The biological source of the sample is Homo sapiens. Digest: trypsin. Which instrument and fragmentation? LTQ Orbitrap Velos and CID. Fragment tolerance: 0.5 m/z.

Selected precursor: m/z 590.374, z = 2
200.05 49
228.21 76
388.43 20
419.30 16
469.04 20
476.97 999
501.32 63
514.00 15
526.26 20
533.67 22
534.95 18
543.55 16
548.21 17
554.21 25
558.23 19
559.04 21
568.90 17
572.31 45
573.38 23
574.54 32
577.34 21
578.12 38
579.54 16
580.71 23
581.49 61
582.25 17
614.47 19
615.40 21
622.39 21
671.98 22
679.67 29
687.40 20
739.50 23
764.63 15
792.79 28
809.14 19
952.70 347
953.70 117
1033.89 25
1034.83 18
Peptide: NLPQILLQLK
ID confidence: confident, 99%
Modified residues: none; Theoretical neutral mass: 1178.7387 Da; Backbone bonds with an ion: 5 of 9; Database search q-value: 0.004; Source protein: Matrin-3 (MATR3, P43243); Protein positions: 137-146; Species: Homo sapiens; Precursor neutral mass: 1178.733 Da; Specificity: one end was not made by the enzyme; Order taken from the database: P3-L6, Q8-L9
Identified fragments: 228.21: b2, 388.43: y3, 476.97: y8²⁺, 501.32: y4, 533.67: y9²⁺, 581.49: precursor-H2O²⁺, 679.67: b6, 792.79: b7, 952.70: y8, 953.70: y8 M+1, 1033.89: b9, 1034.83: b9 M+1